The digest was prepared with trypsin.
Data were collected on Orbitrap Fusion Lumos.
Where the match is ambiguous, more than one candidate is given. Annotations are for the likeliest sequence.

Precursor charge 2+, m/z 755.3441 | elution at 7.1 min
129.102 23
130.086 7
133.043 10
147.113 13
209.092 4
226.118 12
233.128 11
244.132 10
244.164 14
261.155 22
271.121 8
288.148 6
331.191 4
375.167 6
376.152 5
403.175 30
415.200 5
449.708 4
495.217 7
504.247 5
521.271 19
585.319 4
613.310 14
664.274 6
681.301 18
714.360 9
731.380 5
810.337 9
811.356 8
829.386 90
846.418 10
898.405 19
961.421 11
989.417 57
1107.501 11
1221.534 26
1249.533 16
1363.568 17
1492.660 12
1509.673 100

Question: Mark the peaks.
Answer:
147.113  y1
261.155  y2
521.271  y4
681.301  y5
1107.501  y9
288.148  b2
403.175  b3
613.310  b5
714.360  b6
829.386  b7
415.200  b7^2
989.417  b8
495.217  b8^2
1249.533  b10
1363.568  b11
129.102  y1-H2O
130.086  y1-NH3
244.132  y2-NH3
504.247  y4-NH3
664.274  y5-NH3
271.121  b2-NH3
585.319  a5
961.421  a8
1221.534  a10
1509.673  parent
375.167  PYN internal
133.043  imm C(cam)

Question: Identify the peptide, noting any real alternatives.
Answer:
1. MRDPLTDC[Carbamidomethyl]PYNK, confident, 99%

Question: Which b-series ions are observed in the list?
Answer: b2, b3, b5, b6, b7, b8, b10 and b11.

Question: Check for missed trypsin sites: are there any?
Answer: 1, C-terminal to R2.